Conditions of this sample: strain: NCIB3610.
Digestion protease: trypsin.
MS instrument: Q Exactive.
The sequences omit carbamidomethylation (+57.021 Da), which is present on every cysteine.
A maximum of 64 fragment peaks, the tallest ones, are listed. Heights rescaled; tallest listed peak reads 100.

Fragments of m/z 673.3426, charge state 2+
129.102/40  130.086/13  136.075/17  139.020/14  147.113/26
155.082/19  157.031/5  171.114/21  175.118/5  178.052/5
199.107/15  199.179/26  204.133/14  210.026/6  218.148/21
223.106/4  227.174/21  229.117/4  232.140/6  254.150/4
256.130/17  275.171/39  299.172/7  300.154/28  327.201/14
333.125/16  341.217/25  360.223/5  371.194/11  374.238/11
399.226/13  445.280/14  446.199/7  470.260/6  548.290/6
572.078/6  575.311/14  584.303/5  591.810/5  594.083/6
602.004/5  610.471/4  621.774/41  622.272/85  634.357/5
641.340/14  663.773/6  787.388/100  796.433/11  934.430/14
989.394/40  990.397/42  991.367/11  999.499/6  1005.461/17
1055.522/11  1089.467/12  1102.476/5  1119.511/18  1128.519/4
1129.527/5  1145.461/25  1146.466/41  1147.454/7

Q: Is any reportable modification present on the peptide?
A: Yes, record oxidation on M5.

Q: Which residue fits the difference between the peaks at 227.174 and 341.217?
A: They sit 114.043 apart, and that matches asparagine (N) (residue mass 114.043).

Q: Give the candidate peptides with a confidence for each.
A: ILNAM[Oxidation]PDSQNVK, 99%

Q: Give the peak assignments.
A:
ion	m/z
y1-H2O	129.102
y1-NH3	130.086
y1	147.113
a2	199.179
b2	227.174
int. LNA	299.172
b3	341.217
y3	360.223
y5	575.311
precursor-CH4SO(2+)	641.340
y7	787.388
y8	934.430
y9	1005.461
y10-NH3	1102.476
y10	1119.511

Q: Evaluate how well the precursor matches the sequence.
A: Since the calculated m/z is 673.3427, the error works out to -0.1 ppm.

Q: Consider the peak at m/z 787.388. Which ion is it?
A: At m/z 787.388 the ion is y7, which denotes the last 7 residues (PDSQNVK), charge 1+.

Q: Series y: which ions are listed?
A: y1, y3, y5, y7, y8, y9 and y10.

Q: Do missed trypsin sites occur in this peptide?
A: The peptide contains none.